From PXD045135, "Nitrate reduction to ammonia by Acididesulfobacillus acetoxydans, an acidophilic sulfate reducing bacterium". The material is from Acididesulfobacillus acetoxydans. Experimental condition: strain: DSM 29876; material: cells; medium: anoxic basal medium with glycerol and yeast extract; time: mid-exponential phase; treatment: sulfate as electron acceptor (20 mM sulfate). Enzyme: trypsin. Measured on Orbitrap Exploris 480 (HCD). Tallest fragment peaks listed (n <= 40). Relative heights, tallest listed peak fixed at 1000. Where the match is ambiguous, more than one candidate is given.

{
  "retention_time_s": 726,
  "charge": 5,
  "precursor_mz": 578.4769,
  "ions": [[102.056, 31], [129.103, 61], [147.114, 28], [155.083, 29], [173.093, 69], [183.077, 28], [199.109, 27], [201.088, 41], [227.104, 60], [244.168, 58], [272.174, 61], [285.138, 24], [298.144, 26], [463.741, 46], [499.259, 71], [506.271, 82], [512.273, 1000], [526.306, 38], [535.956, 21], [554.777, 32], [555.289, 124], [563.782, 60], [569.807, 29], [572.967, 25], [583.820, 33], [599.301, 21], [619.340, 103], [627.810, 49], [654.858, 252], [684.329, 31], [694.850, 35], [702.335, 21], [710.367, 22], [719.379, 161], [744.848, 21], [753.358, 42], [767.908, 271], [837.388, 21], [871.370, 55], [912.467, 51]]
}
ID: ETGDFSRVKDEAGGGQGAEAGGKEPGEPR [90%]
Mass error: +5.1 ppm; Protein match: Protein GrpE (grpE, A0A8S0VVF0); Protein's organism: Acididesulfobacillus acetoxydans; Measured neutral mass: 2887.348 Da; Order taken from the database: E1-Q16, G21-K23, P25-E27, P28-R29
Fragment matches: 272.174 = y2, 555.289 = y5, 684.329 = y6, 463.741 = y9^2, 499.259 = y10^2, 563.782 = y11^2, 599.301 = y12^2, 627.810 = y13^2, 554.777 = y11-18^2, 744.848 = b15-18^2, 837.388 = b17-18^2, 102.056 = a1